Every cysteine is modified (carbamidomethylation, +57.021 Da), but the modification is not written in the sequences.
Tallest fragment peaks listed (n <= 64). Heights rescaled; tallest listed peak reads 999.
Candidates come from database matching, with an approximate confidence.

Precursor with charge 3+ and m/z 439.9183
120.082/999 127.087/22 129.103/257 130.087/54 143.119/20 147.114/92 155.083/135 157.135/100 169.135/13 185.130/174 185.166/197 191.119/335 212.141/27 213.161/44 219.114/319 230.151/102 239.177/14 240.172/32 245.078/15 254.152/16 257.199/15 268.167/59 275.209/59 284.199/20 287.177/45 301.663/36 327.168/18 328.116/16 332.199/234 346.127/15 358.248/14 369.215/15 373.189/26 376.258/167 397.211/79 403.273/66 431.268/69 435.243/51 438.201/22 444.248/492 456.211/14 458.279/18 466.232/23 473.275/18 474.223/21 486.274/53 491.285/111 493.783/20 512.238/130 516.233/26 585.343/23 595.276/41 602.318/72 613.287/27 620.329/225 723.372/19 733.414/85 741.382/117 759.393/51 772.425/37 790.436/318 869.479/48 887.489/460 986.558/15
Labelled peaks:
120.082 immonium F
444.248 y8++
887.489 y8+
191.119 a2+
219.114 b2+
790.436 y7+
129.103 y1-H2O+
332.199 b3+
620.329 y5+
185.166 internal LV-CO
185.130 internal AL
376.258 y3+
155.083 internal PG
512.238 internal PGIED
491.285 y4+
230.151 internal TK
157.135 internal AL-CO
147.114 y1+
733.414 y6+
397.211 internal PGIE
602.318 y5-H2O+
431.268 b4+
403.273 a4+
268.167 internal PGI
275.209 y2+
130.087 y1-NH3+
435.243 y8-H2O++
869.479 y8-H2O+
213.161 internal LV
772.425 y7-H2O+
301.663 y5-H2O++
613.287 internal PGIEDT
212.141 internal TK-H2O
585.343 b6+
127.087 internal PG-CO
474.223 internal EDTK
284.199 internal ALV
493.783 y9++
473.275 y4-H2O+
328.116 internal EDT-H2O
254.152 internal VPG
245.078 internal ED
346.127 internal EDT
986.558 y9+
257.199 y2-H2O+
358.248 y3-H2O+
Best match: FALVPGIEDTKK
Confidence in the match: firm
Modifications: none; Calculated monoisotopic mass: 1316.7340 Da; Intensity explained: 91%; Bond coverage: 10 of 11; Protein: LL-diaminopimelate aminotransferase (dapC, Q1Q3U7); Position in protein: 371-382; Species: Kuenenia stuttgartiensis; Observed mass: 1316.733 Da

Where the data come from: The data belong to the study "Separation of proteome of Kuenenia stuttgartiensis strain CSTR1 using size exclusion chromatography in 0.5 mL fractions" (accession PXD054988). The sample originates from Candidatus Kuenenia stuttgartensis. Conditions of this sample: run type: fraction series; strain: CSTR1; material: cell extract; extract: size exclusion fraction F17 (0.5 mL); fraction: F17. Proteolysis: trypsin. Instrument used: Orbitrap Fusion. Fragmentation used: HCD.